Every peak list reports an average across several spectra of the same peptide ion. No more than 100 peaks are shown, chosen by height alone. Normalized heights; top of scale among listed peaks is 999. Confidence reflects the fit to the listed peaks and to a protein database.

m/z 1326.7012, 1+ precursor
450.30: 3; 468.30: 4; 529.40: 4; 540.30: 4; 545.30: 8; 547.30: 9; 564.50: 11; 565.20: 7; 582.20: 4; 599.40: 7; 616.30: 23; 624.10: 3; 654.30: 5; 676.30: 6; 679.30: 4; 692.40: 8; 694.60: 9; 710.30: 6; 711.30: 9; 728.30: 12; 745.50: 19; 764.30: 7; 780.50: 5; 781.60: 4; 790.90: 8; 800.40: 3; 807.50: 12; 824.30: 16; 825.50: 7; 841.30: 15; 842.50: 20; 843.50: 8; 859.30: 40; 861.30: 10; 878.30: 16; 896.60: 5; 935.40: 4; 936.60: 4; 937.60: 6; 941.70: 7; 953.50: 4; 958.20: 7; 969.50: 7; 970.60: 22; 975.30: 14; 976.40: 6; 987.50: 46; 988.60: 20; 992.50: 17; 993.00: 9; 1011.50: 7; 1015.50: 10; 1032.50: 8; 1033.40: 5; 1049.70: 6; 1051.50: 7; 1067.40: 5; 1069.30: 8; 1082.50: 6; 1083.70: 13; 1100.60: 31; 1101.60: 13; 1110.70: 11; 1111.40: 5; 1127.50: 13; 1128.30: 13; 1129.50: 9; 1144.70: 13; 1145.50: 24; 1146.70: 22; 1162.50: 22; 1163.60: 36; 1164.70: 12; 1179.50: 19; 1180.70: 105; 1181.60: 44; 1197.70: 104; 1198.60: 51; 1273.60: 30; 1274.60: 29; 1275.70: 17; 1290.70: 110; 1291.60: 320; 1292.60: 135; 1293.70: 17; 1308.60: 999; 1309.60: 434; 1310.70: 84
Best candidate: EPIKNEANNGLK
Estimated probability: 0.99
Modified residues: none; Chemical formula: C56H95N17O20; Calculated monoisotopic mass: 1325.6939 Da; Intensity explained: 43%; Backbone bonds with an ion: 4 of 11; Source protein: Peptidyl-prolyl cis-trans isomerase B (ppiB, P23869); Protein positions: 66-77; Species: Escherichia coli; Order not shown by the fragments: K4-E6, A7-K12
Assignments:
y6	616.30
y9	987.50
y9 isotope	988.60
y10	1100.60
y10 isotope	1101.60
b11-H2O	1162.50
b11 or y11-NH3	1180.70
y11	1197.70
y11 isotope	1198.60
parent-H2O	1308.60

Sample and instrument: Species sampled: Escherichia coli. Frag. method: CID. MS2 resolution: low (0.5 m/z tolerance).